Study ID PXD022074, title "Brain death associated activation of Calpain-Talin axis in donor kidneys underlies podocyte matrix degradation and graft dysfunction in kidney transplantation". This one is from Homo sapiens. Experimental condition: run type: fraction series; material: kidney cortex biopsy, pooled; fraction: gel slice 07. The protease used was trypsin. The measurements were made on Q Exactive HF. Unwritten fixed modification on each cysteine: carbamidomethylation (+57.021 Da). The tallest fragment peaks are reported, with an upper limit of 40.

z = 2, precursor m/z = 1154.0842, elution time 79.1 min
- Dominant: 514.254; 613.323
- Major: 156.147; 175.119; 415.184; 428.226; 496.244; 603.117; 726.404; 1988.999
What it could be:
* (+42.01)-ISDGVVLFIDAAEGVM(+15.99)LNTER (prob. 0.40)
Peak annotations: 175.119 y1, 415.184 b4, 496.244 b5-H2O, 514.254 b5, 613.323 b6, 726.404 b7